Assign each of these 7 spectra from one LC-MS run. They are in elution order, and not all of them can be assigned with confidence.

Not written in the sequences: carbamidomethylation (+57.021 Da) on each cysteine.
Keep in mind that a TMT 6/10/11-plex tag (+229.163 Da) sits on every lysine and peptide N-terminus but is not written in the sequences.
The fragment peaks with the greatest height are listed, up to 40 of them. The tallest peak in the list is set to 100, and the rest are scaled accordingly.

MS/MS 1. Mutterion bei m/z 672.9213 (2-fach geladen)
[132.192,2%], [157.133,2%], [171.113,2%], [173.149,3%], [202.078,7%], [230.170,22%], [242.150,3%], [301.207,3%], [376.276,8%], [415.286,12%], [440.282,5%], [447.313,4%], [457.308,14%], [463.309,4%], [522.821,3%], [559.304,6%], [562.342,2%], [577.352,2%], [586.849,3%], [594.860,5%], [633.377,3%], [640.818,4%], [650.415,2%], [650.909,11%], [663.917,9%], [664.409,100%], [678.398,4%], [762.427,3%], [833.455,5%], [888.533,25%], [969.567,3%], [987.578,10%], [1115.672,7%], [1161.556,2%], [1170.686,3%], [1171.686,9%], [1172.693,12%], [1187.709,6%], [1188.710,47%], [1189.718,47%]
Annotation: y1 +K (376.276), y2 +S (463.309), y3 +N (577.352), y4 +T (678.398), y6 +PL (888.533), y7^2 +R (522.821), b1 +A (301.207), b2 +R (457.308), b7 (969.567), b2-NH3 (440.282), b4-NH3 (650.415), p-H2O^2 (663.917), p-NH3^2 (664.409), tag ion (230.170)
Assignment: ARPLTNSK [90%]
Mods: only the fixed ones | Observed mass: 1343.828 Da

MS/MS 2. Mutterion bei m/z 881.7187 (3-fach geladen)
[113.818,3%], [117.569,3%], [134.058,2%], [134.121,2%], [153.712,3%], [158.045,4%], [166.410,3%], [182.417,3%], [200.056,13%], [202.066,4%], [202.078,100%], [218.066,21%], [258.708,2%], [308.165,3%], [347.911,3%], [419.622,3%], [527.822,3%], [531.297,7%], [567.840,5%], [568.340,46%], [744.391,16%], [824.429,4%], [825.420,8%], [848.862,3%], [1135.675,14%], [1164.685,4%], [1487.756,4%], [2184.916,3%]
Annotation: none
Assignment: unknown
Observed mass: 2642.134 Da

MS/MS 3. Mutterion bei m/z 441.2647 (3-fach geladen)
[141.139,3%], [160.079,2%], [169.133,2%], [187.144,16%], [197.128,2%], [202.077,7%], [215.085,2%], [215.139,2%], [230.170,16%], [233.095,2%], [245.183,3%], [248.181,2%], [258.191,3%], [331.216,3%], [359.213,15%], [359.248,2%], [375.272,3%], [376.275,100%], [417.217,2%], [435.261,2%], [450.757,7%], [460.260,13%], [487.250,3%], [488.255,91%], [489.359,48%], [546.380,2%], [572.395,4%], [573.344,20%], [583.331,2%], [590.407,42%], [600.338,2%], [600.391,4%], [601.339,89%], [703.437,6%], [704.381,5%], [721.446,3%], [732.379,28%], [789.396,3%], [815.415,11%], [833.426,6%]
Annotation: y1 +K (376.275), y2 +L (489.359), y2^2 (245.183), y3 +T (590.407), y4 +M (721.446), b1 +E (359.213), b2 +E (488.255), b3 +L (601.339), b4 +M (732.379), b5 +T (833.426), y1-NH3 (359.248), y3-H2O (572.395), y4-H2O (703.437), b3-H2O (583.331), b5-H2O (815.415), a1 (331.216), a2 (460.260), a3 (573.344), a4 (704.381), p-H2O^3 (435.261), internal TL-CO (187.144), internal TL-H2O (197.128), internal MT-H2O (215.085), internal TL (215.139), internal MT (233.095), tag ion (230.170)
Assignment: EELMTLK [95%]
Mods: only the fixed ones | Observed mass: 1320.772 Da

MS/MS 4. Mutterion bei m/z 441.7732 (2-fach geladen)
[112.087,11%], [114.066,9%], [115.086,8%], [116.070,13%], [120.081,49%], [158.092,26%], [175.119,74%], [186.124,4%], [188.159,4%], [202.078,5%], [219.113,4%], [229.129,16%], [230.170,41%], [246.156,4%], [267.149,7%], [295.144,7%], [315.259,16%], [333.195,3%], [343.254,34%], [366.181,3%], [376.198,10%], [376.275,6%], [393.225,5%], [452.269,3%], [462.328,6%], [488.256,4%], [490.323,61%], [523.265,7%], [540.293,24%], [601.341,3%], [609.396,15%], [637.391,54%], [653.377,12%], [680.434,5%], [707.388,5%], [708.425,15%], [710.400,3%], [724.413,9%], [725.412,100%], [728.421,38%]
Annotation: none
Assignment: unidentified
Observed mass: 881.532 Da

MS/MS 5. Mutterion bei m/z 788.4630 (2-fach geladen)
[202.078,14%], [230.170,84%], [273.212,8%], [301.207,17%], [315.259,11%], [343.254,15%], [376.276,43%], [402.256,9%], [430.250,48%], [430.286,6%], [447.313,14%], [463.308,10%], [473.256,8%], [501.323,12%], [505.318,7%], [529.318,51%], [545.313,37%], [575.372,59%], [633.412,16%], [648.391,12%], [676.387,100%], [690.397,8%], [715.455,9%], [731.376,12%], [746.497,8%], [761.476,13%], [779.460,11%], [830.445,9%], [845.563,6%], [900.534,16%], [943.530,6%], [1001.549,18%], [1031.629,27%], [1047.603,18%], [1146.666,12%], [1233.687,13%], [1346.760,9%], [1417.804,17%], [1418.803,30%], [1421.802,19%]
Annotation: y1 +K (376.276), y2 +A (447.313), y4 +GA (575.372), y5 +D (690.397), y7 +IP (900.534), y8 +F (1047.603), y9 +V (1146.666), b1 +A (301.207), b2 +E (430.250), b3 +V (529.318), b4 +F (676.387), b7 +IPD (1001.549), y2-NH3 (430.286), a1 (273.212), a2 (402.256), a3 (501.323), a4 (648.391), p-H2O^2 (779.460), tag ion (230.170)
Assignment: AEVFIPDGAAK [95%]
Mods: only the fixed ones | Observed mass: 1574.911 Da

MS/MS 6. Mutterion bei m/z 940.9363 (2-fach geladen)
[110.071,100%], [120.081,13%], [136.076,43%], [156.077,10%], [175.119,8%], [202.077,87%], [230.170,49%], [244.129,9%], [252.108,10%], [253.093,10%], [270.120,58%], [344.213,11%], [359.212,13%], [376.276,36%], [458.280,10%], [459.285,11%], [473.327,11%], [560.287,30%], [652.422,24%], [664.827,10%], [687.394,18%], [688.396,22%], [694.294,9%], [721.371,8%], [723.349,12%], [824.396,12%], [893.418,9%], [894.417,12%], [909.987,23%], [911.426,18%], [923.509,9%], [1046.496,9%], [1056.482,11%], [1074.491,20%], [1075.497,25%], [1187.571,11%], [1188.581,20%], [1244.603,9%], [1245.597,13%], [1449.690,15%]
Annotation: none
Assignment: unknown
Observed mass: 1879.858 Da

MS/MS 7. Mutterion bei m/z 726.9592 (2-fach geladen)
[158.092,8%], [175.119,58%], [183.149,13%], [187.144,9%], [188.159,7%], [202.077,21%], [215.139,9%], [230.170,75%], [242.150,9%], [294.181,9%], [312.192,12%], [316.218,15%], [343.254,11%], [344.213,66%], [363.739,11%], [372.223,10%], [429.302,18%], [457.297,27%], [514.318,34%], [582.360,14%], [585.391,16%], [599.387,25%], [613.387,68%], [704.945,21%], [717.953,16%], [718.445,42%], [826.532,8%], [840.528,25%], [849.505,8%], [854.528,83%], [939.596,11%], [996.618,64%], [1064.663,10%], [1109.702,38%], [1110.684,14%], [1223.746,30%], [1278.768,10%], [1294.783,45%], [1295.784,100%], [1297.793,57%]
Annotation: y1 +R (175.119), y5 (599.387), y7 +IQ (840.528), y8 +V (939.596), y9 +G (996.618), y10 +L (1109.702), b1 +N (344.213), b2 +L (457.297), b3 +G (514.318), b4 +V (613.387), b6 +IQ (854.528), b8 +PI (1064.663), y1-NH3 (158.092), y3-NH3 (372.223), y5-NH3 (582.360), a1 (316.218), a2 (429.302), a4 (585.391), a6 (826.532), p-H2O^2 (717.953), p-NH3^2 (718.445), internal IT-CO (187.144), internal IT (215.139), internal IQ (242.150), internal PIT-H2O (294.181), internal PIT (312.192), tag ion (230.170)
Assignment: NLGVIQPITLR [98%]
Mods: only the fixed ones | Observed mass: 1451.904 Da

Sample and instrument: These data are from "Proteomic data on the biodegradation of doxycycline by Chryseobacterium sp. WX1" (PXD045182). Species sampled: Chryseobacterium sp. P567. The peptides come from proteins digested with trypsin. Acquisition details: instrument Orbitrap Exploris 480, fragmentation HCD.